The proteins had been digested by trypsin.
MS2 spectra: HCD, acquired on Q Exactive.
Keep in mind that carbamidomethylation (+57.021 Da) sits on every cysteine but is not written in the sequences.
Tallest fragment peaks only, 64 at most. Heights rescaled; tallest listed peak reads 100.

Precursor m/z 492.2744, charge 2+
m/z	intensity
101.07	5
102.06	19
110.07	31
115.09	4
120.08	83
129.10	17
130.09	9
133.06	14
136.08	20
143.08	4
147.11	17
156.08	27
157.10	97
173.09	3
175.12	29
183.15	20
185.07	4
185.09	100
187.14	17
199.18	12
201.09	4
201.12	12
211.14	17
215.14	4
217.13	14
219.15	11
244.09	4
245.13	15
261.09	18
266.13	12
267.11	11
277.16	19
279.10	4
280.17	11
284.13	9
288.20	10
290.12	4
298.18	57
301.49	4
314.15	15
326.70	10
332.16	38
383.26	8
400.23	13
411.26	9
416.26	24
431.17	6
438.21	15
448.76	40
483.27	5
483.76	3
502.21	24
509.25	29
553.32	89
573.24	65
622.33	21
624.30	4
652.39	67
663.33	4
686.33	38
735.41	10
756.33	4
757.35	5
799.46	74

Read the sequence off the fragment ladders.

With m/z 492.2744 and charge 2+, the precursor has a neutral mass of 982.534 Da.

Beginning at water plus a proton (19.018), read the y ions from the C-terminus:
y1 175.12: +156.10 = R
y2 288.20: +113.08 = L/I
y3 416.26: +128.06 = Q
y4 553.32: +137.06 = H
y5 652.39: +99.07 = V
y6 799.46: +147.07 = F
End of the y ladder to MH+: 184.08 = maybe P + S; order not shown

b ions, from the N-terminus, starting at a proton (1.007):
b2 185.09: +184.08 = maybe P + S; order not shown
b3 332.16: +147.07 = F

Result: [gap 184.08]FVHQLR, incomplete where a mass is shown. Each L may be isoleucine.

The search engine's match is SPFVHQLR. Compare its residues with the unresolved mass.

SP weighs 184.085, for the gap of 184.08.
Whole peptide: calculated 982.535 Da, measured 982.534.

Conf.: 0.99
Assigned peaks:
b2: 185.09
a2: 157.10
y4: 553.32
immonium F: 120.08
y6: 799.46
y5: 652.39
y7++: 448.76
b3: 332.16
immonium H: 110.07
y1: 175.12
y3: 416.26
y4++: 277.16
internal PF: 245.13
b3-H2O: 314.15
internal PF-CO: 217.13
y6++: 400.23
internal HQ: 266.13
y5++: 326.70
y2: 288.20
immonium Q: 101.07
parent-H2O++: 483.27
parent-NH3++: 483.76